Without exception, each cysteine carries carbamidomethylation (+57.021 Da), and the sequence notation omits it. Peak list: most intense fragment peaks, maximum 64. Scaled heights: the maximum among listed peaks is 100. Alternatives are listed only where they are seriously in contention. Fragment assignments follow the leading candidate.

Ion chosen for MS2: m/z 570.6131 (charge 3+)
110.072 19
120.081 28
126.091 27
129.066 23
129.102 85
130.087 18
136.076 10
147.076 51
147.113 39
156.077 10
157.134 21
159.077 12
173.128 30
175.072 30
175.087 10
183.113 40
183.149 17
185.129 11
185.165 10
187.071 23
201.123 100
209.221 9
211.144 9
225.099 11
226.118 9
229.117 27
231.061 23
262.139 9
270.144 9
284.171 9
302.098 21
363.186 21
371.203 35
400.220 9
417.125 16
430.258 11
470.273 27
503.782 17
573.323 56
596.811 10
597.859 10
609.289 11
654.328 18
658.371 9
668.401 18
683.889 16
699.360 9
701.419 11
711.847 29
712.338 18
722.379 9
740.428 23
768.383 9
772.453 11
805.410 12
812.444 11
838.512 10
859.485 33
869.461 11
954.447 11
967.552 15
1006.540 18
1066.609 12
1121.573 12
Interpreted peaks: 147.11 -> y1+ +K; 262.14 -> y2+ +D; 363.19 -> y3+ +T; 573.32 -> y5+ +PI; 701.42 -> y6+ +K; 772.45 -> y7+ +A; 859.49 -> y8+ +S; 1006.54 -> y9+ +F; 503.78 -> y9++; 1121.57 -> y10+ +D; 596.81 -> y11++ +A; 654.33 -> y12++ +D; 711.85 -> y13++ +D; 768.38 -> y14++ +L; 175.07 -> b2+ +SS; 129.10 -> y1-H2O+; 130.09 -> y1-NH3+; 270.14 -> b3-H2O+; 147.08 -> a2+; 302.10 -> int DDA; 417.13 -> int DDAD; 120.08 -> imm(F)
Possible sequences:
* SSLDDADFSAKPITDK (prob. 99%)
PTMs: none
Elemental formula: C73H116N18O29
Explained intensity: 42%
Backbone bonds with an ion: 13 of 15
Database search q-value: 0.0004

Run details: The peptides come from proteins digested with trypsin. For these measurements the instrument was Q Exactive and fragmentation was done by HCD.